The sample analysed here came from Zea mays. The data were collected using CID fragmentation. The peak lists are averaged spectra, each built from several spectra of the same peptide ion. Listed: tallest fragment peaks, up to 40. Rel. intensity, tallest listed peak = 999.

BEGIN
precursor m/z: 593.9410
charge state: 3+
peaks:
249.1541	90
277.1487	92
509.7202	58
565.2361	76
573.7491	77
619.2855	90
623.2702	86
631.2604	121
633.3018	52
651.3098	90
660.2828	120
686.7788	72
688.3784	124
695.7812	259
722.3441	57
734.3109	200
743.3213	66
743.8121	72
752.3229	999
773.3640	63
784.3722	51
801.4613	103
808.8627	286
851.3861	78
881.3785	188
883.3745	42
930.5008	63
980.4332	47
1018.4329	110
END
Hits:
#1 YLLEDQHFDGNSWR	secure, 99%
Mods: none
Molecular formula: C80H110N22O25
Bonds covered: 9 of 13
Annotation: 619.2855: y5, 734.3109: y6, 881.3785: y7, 1018.4329: y8, 509.7202: y8 2+, 573.7491: y9 2+, 631.2604: y10 2+, 695.7812: y11 2+, 752.3229: y12 2+, 808.8627: y13 2+, 277.1487: b2, 565.2361: y9-NH3 2+, 686.7788: y11-H2O 2+, 743.3213: y12-H2O 2+, 743.8121: y12-NH3 2+, 249.1541: a2